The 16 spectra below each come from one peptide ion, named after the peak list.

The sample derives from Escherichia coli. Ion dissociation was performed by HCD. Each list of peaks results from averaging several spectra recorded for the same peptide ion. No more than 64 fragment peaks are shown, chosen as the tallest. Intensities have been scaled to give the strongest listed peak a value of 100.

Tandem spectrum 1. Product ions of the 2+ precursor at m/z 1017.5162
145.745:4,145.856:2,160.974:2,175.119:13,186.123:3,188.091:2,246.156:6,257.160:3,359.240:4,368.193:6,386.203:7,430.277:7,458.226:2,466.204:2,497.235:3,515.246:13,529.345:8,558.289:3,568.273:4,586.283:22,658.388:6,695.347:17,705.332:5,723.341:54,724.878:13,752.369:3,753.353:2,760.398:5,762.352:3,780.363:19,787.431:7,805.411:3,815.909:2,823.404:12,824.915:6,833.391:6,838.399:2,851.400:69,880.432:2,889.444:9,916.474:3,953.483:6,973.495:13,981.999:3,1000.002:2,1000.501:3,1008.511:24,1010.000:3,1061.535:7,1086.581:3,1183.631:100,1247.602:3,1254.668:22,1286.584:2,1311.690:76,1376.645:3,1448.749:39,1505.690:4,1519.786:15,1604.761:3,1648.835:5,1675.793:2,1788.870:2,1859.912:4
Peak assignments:
y(1) 175.119
internal GK 186.123
y(2) 246.156
b(3) 257.160
y(3) 359.240
b(4)-H2O 368.193
b(4) 386.203
y(4) 430.277
internal KEEA 458.226
b(5)-H2O 497.235
b(5) 515.246
y(5) 529.345
a(6) 558.289
b(6)-H2O 568.273
b(6) 586.283
y(6) 658.388
a(7) 695.347
b(7)-H2O 705.332
b(7) 723.341
y(14) 2+ 724.878
a(8) 752.369
b(15) 2+ 753.353
y(15) 2+ 760.398
b(8)-H2O 762.352
b(8) 780.363
y(7) 787.431
y(16)-H2O 2+ 815.909
a(9) 823.404
y(16) 2+ 824.915
b(9)-H2O 833.391
b(17) 2+ 838.399
b(9) 851.400
y(17)-H2O 2+ 880.432
y(17) 2+ 889.444
y(8) 916.474
y(18) 2+ 953.483
y(9) 973.495
y(19) 2+ 981.999
parent-H2O 2+ 1008.511
b(11) 1061.535
y(10) 1086.581
y(11) 1183.631
b(13) 1247.602
y(12) 1254.668
y(13) 1311.690
b(14) 1376.645
y(14) 1448.749
b(15) 1505.690
y(15) 1519.786
b(16) 1604.761
y(16) 1648.835
b(17) 1675.793
b(18) 1788.870
b(19) 1859.912
Top candidate: AGKEEAHGAPLGEEEVALAR (99%)
Chemical formula: C86H140N26O31
Monoisotopic mass: 2033.0178 Da
Order not fixed by the main ion series: none

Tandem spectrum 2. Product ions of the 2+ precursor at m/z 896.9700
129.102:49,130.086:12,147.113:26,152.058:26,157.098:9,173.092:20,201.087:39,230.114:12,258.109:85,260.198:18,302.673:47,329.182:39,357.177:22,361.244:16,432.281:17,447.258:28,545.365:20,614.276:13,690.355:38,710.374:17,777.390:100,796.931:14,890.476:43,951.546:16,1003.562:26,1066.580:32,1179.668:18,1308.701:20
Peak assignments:
y(1)-H2O 129.102
y(1)-NH3 130.086
y(1) 147.113
internal GV 157.098
a(2) 173.092
b(2) 201.087
a(3) 230.114
b(3) 258.109
y(2) 260.198
a(4) 329.182
b(4) 357.177
y(3) 361.244
y(4) 432.281
y(5) 545.365
b(6) 614.276
y(12)-NH3 2+ 710.374
y(14) 2+ 796.931
y(8) 951.546
y(9) 1066.580
y(10) 1179.668
y(11) 1308.701
Top candidate: AEGVQEIDYKDIATLK (99%)
Chemical formula: C79H129N19O28
Monoisotopic mass: 1791.9254 Da
Order not fixed by the main ion series: A1-E2, Y9-D11

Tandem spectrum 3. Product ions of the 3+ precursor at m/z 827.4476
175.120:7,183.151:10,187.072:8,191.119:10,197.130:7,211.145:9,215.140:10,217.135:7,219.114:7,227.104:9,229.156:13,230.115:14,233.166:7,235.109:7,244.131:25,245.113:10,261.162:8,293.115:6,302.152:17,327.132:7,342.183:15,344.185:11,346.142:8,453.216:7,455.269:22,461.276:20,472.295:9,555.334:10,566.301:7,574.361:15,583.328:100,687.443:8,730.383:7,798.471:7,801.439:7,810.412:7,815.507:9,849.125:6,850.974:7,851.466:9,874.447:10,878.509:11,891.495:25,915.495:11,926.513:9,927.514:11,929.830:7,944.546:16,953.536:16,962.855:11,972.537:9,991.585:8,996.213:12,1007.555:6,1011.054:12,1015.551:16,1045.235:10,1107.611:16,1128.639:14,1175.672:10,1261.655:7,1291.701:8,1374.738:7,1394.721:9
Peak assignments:
a(2) 191.119
b(2) 219.114
y(4) 461.276
y(5) 574.361
y(6) 687.443
y(7)-NH3 798.471
y(7) 815.507
y(8)-NH3 927.514
y(8) 944.546
y(9) 1107.611
Top candidate: AFSLDGLKELDALYEQLLSNLK (90%)
Chemical formula: C113H182N26O36
Monoisotopic mass: 2479.3210 Da
Order not fixed by the main ion series: A1-F2, S3-L13, S19-K22

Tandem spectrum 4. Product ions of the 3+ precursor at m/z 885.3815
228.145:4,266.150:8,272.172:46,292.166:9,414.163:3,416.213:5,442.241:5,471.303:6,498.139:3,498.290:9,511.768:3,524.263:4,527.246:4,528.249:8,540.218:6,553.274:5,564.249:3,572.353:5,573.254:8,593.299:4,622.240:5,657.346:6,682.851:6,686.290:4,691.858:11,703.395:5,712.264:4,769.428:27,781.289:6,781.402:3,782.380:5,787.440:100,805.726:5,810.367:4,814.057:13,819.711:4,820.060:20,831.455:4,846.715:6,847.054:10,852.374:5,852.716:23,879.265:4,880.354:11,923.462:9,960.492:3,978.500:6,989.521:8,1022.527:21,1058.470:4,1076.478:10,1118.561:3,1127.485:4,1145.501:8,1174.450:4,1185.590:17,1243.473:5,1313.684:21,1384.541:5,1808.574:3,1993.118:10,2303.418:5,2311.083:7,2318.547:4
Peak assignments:
y(2) 272.172
b(4) 416.213
y(4)-H3PO4 442.241
b(10) 2+ 511.768
y(4) 540.218
b(5) 553.274
b(11) 2+ 593.299
y(11)-H3PO4 2+ 622.240
b(12) 2+ 657.346
y(12)-H3PO4 2+ 686.290
b(13)-H3PO4 2+ 691.858
y(6) 712.264
y(7)-H3PO4 781.289
a(8) 782.380
b(8) 810.367
parent-H3PO4 3+ 852.716
y(7) 879.265
y(8)-H3PO4 880.354
b(9) 923.462
b(10) 1022.527
y(10)-H3PO4 1076.478
y(10) 1174.450
b(11) 1185.590
y(11)-H3PO4 1243.473
b(12) 1313.684
Top candidate: AKTDHGAEIVYKS(ph)PVVS(ph)GDTS(ph)PR (95%)
Chemical formula: C104H171N30O45P3
Monoisotopic mass: 2653.1227 Da
Order not fixed by the main ion series: A1-D4, G6-E8, P14-V16, G18-D19, T20-S21, P22-R23

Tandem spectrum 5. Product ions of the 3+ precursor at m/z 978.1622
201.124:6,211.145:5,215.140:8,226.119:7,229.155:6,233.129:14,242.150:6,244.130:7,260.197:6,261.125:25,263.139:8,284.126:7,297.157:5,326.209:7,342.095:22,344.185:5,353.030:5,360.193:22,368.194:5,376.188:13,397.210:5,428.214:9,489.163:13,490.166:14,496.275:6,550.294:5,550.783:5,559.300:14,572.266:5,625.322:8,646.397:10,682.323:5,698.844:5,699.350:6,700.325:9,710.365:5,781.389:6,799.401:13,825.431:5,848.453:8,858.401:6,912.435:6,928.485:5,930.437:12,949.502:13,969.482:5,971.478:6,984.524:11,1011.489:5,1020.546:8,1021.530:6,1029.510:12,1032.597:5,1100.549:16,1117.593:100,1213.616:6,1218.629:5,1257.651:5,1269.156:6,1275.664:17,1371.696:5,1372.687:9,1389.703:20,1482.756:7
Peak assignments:
internal SL 201.124
b(3) 242.150
y(2) 260.197
b(5) 428.214
y(10)-H2O 2+ 550.294
y(10)-NH3 2+ 550.783
y(10) 2+ 559.300
b(7) 572.266
y(5) 646.397
b(9)-H2O 682.323
b(9) 700.325
b(10)-H2O 781.389
b(10) 799.401
y(7) 848.453
y(8) 949.502
y(9) 1020.546
y(10) 1117.593
y(11) 1218.629
y(12)-H2O 1257.651
y(12) 1275.664
y(13)-H2O 1371.696
y(13)-NH3 1372.687
y(13) 1389.703
Top candidate: AGLDAGSGAVM(ox)VALNSLNGTPATSDSWLLK (90%)
Chemical formula: C126H206N34O44S
Monoisotopic mass: 2931.4648 Da
Order not fixed by the main ion series: A1-L3, D4-A5, G6-S7, G8-A9, M11-L17, S24-D25, S26-L28, L29-K30

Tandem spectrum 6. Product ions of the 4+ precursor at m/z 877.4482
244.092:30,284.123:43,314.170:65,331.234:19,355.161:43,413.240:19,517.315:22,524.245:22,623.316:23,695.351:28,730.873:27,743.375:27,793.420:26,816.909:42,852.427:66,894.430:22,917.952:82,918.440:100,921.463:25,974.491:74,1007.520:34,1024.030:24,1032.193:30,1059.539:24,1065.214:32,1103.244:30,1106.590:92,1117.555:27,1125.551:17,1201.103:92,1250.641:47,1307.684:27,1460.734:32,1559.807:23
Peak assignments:
internal PAD 284.123
b(3) 314.170
y(3) 331.234
internal PADA 355.161
b(4) 413.240
y(4) 517.315
b(14) 2+ 695.351
b(15) 2+ 730.873
y(12) 2+ 743.375
y(13) 2+ 816.909
y(14) 2+ 852.427
b(9) 894.430
y(15) 2+ 917.952
y(15) 2+ iso1 918.440
y(16) 2+ 974.491
b(10) 1007.520
y(17) 2+ 1024.030
y(28) 3+ 1032.193
y(18) 2+ 1059.539
y(29) 3+ 1065.214
b(11) 1106.590
y(9) 1125.551
y(21) 2+ 1201.103
y(22) 2+ 1250.641
b(15) 1460.734
b(16) 1559.807
Top candidate: AEIVAGSEHIVPADAVIMAFGFRPHNMEWLAK (90%)
Chemical formula: C160H244N42O43S2
Monoisotopic mass: 3505.7639 Da
Order not fixed by the main ion series: A1-I3, A5-H9, P12-D14, G21-R23, P24-E28, L30-K32

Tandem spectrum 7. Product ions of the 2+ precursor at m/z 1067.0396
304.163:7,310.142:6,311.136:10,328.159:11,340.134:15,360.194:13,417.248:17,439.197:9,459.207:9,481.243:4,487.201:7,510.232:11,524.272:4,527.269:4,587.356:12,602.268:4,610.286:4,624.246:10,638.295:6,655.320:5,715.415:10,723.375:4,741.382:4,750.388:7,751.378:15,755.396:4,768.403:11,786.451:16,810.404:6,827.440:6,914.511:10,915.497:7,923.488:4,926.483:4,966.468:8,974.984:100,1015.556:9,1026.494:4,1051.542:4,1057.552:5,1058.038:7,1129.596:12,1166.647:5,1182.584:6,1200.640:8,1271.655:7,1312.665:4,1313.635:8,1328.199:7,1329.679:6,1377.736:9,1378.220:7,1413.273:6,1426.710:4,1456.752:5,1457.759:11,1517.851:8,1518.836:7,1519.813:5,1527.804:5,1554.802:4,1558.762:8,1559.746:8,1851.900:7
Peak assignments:
y(4) 481.243
y(5) 610.286
y(6) 723.375
y(7) 810.404
y(8) 923.488
y(17)-NH3 2+ 966.468
y(17) 2+ 974.984
y(9) 1051.542
parent-H2O 2+ 1058.038
y(10) 1182.584
y(11) 1313.635
y(12) 1426.710
y(13) 1554.802
y(16) 1851.900
Top candidate: ALPPEAQLMMQLSIENGYK (99%)
Chemical formula: C94H153N23O29S2
Monoisotopic mass: 2132.0646 Da
Order not fixed by the main ion series: A1-L2, P4-A6, N16-K19

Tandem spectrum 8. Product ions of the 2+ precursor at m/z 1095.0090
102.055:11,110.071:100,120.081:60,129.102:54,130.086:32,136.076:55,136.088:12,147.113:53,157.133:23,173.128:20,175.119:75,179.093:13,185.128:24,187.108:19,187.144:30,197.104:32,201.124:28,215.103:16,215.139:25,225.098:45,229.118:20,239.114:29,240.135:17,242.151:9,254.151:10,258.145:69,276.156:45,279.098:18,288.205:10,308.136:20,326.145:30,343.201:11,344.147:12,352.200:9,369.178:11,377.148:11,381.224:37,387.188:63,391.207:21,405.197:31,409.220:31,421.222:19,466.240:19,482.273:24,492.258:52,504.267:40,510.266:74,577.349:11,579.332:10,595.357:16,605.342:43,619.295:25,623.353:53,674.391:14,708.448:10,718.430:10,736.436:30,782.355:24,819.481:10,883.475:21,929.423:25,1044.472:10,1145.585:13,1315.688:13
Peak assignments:
E immonium 102.055
H immonium 110.071
F immonium 120.081
y(1)-H2O 129.102
y(1)-NH3 130.086
Y immonium 136.076
y(1) 147.113
a(2) 157.133
internal LS-CO 173.128
b(2) 185.128
internal DV-CO 187.108
internal TL-CO 187.144
internal SH-CO 197.104
internal LS 201.124
internal DV 215.103
internal TL 215.139
internal SH 225.098
internal VE 229.118
internal HT 239.114
b(3)-H2O 254.151
y(2)-H2O 258.145
y(2) 276.156
internal YD 279.098
internal SHT-H2O 308.136
internal SHT 326.145
internal DVE 344.147
internal HTL 352.200
a(4) 381.224
y(3)-H2O 387.188
b(4)-H2O 391.207
y(3) 405.197
b(4) 409.220
a(5) 482.273
b(5)-H2O 492.258
y(4) 504.267
b(5) 510.266
a(6) 595.357
b(6)-H2O 605.342
y(5) 619.295
b(6) 623.353
a(7) 708.448
b(7)-H2O 718.430
b(7) 736.436
y(6) 782.355
b(8)-CH4SO 819.481
b(8) 883.475
y(7) 929.423
b(10) 1145.585
Top candidate: ALSHTLLM(ox)FDN(deam)FYDVEEK (99%)
Chemical formula: C99H145N21O33S
Monoisotopic mass: 2188.0034 Da
Order not fixed by the main ion series: A1-L2, S3-H4, F9-D10

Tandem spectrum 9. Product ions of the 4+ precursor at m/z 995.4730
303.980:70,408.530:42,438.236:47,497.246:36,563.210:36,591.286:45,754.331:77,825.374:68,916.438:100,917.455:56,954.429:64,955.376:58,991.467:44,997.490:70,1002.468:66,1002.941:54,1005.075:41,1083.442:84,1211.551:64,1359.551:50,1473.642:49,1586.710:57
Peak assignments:
y(4) 438.236
b(5) 591.286
y(8) 754.331
y(9) 825.374
b(8) 916.438
b(8) iso1 917.455
y(10) 954.429
b(18) 2+ 1002.468
y(11) 1083.442
y(12) 1211.551
y(14) 1473.642
y(15) 1586.710
Top candidate: AFDTRPEVKEQVQSMGAEFLELDFKEEAGSGDGYAK (90%)
Chemical formula: C174H264N44O61S
Monoisotopic mass: 3977.8629 Da
Order not fixed by the main ion series: A1-R5, P6-V8, K9-E18, F19-E21, D23-F24, G29-D32, G33-K36

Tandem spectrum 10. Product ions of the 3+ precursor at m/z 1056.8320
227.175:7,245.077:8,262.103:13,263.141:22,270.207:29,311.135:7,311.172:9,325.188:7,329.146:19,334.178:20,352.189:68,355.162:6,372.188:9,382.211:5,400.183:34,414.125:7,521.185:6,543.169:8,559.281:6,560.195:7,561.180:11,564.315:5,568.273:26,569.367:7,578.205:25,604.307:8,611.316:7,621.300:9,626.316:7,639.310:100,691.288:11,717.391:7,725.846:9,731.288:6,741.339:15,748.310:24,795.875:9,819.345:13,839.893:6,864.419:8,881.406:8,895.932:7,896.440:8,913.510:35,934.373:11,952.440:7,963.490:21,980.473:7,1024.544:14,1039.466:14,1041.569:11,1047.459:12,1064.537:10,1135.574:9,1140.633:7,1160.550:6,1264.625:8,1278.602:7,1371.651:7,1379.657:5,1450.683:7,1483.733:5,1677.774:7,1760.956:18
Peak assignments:
internal LL 227.175
y(2)-NH3 245.077
y(2) 262.103
b(4)-H2O 311.135
internal APAA 311.172
internal PQV 325.188
b(4) 329.146
internal GEAP 355.162
a(5) 372.188
b(5) 400.183
y(5) 521.185
y(6)-H2O 560.195
y(6)-NH3 561.180
internal PAAPQV 564.315
b(7) 568.273
y(6) 578.205
a(8) 611.316
b(8)-H2O 621.300
internal PQVTAE 626.316
b(8) 639.310
y(7) 691.288
y(8)-NH3 731.288
y(8) 748.310
y(9) 819.345
b(10) 864.419
y(10) 934.373
b(11) 963.490
y(11) 1047.459
b(12) 1064.537
b(13) 1135.574
y(12) 1160.550
b(14) 1264.625
b(16) 1450.683
b(19)-H2O 1677.774
Top candidate: AAGEAPAAPQVTAEDASASLAELLN(deam)AGLGGSDNE (99%)
Chemical formula: C131H210N36O55
Monoisotopic mass: 3167.4742 Da
Order not fixed by the main ion series: A1-E4, P6-A7, P9-Q10, D15-A16, S17-E22, G30-D32, N33-E34

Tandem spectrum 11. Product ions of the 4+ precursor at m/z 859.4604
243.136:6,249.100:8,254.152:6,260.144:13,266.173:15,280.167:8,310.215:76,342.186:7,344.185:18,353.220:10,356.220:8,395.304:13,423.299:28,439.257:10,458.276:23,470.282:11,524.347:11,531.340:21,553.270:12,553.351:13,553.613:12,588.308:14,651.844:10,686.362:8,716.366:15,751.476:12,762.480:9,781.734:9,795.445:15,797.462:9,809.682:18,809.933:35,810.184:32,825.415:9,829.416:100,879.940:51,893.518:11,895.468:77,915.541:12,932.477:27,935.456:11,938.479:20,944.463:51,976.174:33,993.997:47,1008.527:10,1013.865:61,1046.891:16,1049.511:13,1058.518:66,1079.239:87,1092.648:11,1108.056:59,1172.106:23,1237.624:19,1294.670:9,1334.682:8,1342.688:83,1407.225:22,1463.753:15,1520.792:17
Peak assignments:
internal LE 243.136
internal MK 260.144
y(4) 2+ 266.173
b(3)-NH3 280.167
internal PVL 310.215
internal PIM 342.186
internal LLE 356.220
internal PVLL 423.299
y(8) 2+ 458.276
internal PIMK 470.282
y(4) 531.340
y(12) 2+ 651.844
y(6)-NH3 686.362
y(13) 2+ 716.366
b(7) 751.476
y(21) 3+ 781.734
y(29) 4+ 809.682
y(29) 4+ iso1 809.933
y(29) 4+ iso2 810.184
y(22) 3+ 825.415
y(15) 2+ 829.416
y(16) 2+ 879.940
y(24) 3+ 895.468
y(8) 915.541
y(17)-H2O 2+ 935.456
y(25) 3+ 938.479
y(17) 2+ 944.463
y(26) 3+ 976.174
y(18) 2+ 993.997
y(27) 3+ 1013.865
y(28) 3+ 1046.891
y(19)-H2O 2+ 1049.511
y(19) 2+ 1058.518
y(29) 3+ 1079.239
b(10) 1092.648
y(20) 2+ 1108.056
y(21) 2+ 1172.106
y(22) 2+ 1237.624
y(24) 2+ 1342.688
y(25) 2+ 1407.225
y(26) 2+ 1463.753
Top candidate: AKPVLLEPIMKVEVETPEENTGDVIGDLSRR (99%)
Chemical formula: C149H252N40O50S
Monoisotopic mass: 3433.8127 Da
Order not fixed by the main ion series: A1-K2, P8-I9, P17-E18, N20-D23, V24-D27, L28-R31

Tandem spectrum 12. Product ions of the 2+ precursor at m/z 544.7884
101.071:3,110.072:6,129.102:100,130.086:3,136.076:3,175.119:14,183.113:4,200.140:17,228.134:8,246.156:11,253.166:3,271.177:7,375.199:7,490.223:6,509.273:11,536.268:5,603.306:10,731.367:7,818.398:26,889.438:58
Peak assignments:
Q immonium 101.071
y(1) 175.119
b(2)-NH3 183.113
b(2) 200.140
y(2) 246.156
b(3)-H2O 253.166
b(3) 271.177
y(3) 375.199
y(4) 490.223
y(9) 2+ 509.273
y(5) 603.306
y(6) 731.367
y(7) 818.398
y(8) 889.438
Top candidate: AKASQLDEAR (99%)
Chemical formula: C44H77N15O17
Monoisotopic mass: 1087.5622 Da
Order not fixed by the main ion series: none

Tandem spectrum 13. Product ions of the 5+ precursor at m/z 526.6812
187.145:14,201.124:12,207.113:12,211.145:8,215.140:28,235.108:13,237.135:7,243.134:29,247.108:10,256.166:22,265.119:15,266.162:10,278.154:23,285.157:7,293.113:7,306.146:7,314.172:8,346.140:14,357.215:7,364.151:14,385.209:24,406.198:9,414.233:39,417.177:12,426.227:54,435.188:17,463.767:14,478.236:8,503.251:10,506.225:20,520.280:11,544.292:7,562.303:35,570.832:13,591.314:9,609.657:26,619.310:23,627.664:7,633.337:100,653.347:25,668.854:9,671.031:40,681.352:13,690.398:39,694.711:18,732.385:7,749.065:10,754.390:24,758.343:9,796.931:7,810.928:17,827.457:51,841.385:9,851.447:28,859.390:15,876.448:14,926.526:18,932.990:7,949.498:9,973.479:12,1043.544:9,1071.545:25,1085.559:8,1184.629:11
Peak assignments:
internal TL-CO 187.145
internal VT 201.124
internal YA-CO 207.113
internal TL 215.140
internal YA 235.108
internal VH 237.135
internal IE 243.134
b(3) 256.166
internal EY-CO 265.119
internal HK 266.162
y(2) 278.154
internal GNI 285.157
internal EY 293.113
internal AIE 314.172
internal EYA-H2O 346.140
a(4) 357.215
internal EYA 364.151
b(4) 385.209
internal IEY 406.198
y(7) 2+ 414.233
y(8) 2+ 463.767
y(5) 562.303
y(10) 2+ 570.832
a(6) 591.314
y(16) 3+ 609.657
b(6) 619.310
y(17) 3+ 633.337
y(18) 3+ 671.031
y(6) 690.398
y(19) 3+ 694.711
y(20) 3+ 749.065
y(7) 827.457
y(8) 926.526
y(17) 2+ 949.498
Top candidate: AAIEYAIANDRDSVTLVHKGNIMK (99%)
Chemical formula: C114H189N33O36S
Monoisotopic mass: 2628.3694 Da
Order not fixed by the main ion series: A1-I3, N9-V14, T15-L16, G20-I22, M23-K24

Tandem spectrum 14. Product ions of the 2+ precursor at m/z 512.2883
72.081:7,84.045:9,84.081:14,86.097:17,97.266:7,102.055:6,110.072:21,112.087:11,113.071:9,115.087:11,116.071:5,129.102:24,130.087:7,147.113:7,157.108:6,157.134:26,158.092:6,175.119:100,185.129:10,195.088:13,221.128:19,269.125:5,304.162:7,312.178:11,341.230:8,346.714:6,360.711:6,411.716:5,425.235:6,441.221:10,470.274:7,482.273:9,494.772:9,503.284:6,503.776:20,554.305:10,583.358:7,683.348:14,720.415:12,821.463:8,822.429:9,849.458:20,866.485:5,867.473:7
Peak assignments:
E-H2O immonium 84.045
L/I immonium 86.097
E immonium 102.055
H immonium 110.072
R-NH3 immonium 112.087
y(1)-H2O 157.108
a(2) 157.134
y(1)-NH3 158.092
y(1) 175.119
b(2) 185.129
y(2) 304.162
b(3) 341.230
b(6) 2+ 360.711
y(6)-NH3 2+ 411.716
b(7) 2+ 425.235
y(3) 441.221
b(4) 470.274
parent-H2O 2+ 503.284
parent-NH3 2+ 503.776
y(4) 554.305
b(5) 583.358
y(5) 683.348
b(6) 720.415
a(7) 821.463
y(6)-NH3 822.429
b(7) 849.458
Top candidate: ALREIHER (99%)
Chemical formula: C43H74N16O13
Monoisotopic mass: 1022.5621 Da
Order not fixed by the main ion series: A1-L2

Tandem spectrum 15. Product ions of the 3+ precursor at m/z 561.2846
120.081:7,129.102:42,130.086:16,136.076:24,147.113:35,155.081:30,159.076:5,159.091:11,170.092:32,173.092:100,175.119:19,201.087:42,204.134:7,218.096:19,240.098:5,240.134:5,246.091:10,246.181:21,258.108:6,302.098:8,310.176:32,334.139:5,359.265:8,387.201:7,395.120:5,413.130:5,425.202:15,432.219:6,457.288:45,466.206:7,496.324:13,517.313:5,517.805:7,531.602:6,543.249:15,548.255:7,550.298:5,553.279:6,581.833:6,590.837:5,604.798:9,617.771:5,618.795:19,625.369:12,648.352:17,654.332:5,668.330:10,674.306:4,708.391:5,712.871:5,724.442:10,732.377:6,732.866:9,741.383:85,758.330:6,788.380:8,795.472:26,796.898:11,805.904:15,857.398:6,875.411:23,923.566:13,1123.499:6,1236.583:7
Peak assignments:
y(1)-H2O 129.102
y(1)-NH3 130.086
y(1) 147.113
a(2) 173.092
b(2) 201.087
b(3)-H2O 240.098
y(2) 246.181
b(3) 258.108
internal GED 302.098
y(3) 359.265
y(4) 496.324
y(9)-H2O 2+ 517.313
y(9)-NH3 2+ 517.805
y(10)-H2O 2+ 581.833
y(10) 2+ 590.837
y(5) 625.369
y(11) 2+ 648.352
y(12) 2+ 712.871
y(13)-H2O 2+ 732.377
y(13)-NH3 2+ 732.866
y(13) 2+ 741.383
y(7) 795.472
y(14)-H2O 2+ 796.898
y(14) 2+ 805.904
y(8) 923.566
Top candidate: AEGEDEQKAVEHLVK (99%)
Chemical formula: C71H116N20O27
Monoisotopic mass: 1680.8319 Da
Order not fixed by the main ion series: E6-Q7, A9-V10

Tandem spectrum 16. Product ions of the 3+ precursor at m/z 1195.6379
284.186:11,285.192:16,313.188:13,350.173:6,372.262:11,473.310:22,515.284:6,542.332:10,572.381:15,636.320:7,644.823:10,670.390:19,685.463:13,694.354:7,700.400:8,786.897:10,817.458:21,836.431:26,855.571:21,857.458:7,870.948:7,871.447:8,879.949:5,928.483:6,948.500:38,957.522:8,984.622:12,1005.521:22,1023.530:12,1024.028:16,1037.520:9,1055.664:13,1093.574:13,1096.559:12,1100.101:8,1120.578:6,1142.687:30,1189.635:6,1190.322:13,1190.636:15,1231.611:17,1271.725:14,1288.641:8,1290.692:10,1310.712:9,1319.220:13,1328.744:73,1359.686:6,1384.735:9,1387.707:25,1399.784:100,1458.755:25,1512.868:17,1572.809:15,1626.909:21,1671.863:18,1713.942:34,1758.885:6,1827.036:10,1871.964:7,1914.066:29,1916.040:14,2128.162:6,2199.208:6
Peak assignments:
a(4) 285.192
b(4) 313.188
y(3) 372.262
y(4) 473.310
b(6) 542.332
y(5) 572.381
b(13) 2+ 644.823
b(7) 670.390
y(6) 685.463
b(14) 2+ 694.354
y(14) 2+ 700.400
b(16) 2+ 786.897
b(8) 817.458
b(17) 2+ 836.431
y(8) 855.571
b(18)-H2O 2+ 870.948
b(18)-NH3 2+ 871.447
b(18) 2+ 879.949
b(9) 948.500
y(19) 2+ 957.522
y(9) 984.622
b(10) 1005.521
b(22) 2+ 1093.574
b(23)-NH3 2+ 1120.578
y(11) 1142.687
parent-H2O 3+ 1189.635
b(12) 1231.611
y(12) 1271.725
b(13) 1288.641
y(26) 2+ 1290.692
y(27) 2+ 1319.220
y(13) 1328.744
y(28) 2+ 1384.735
b(14) 1387.707
y(14) 1399.784
b(15) 1458.755
y(15) 1512.868
b(16) 1572.809
y(16) 1626.909
b(17) 1671.863
y(17) 1713.942
b(18) 1758.885
y(18) 1827.036
b(19) 1871.964
y(19) 1914.066
Top candidate: AAGLKTQFMGPEGVANVSLSNIAGESAEGLLVTKPK (99%)
Chemical formula: C157H262N42O51S
Monoisotopic mass: 3583.8920 Da
Order not fixed by the main ion series: A1-L4, K5-T6, P11-E12, S26-A27, G29-L30, K34-K36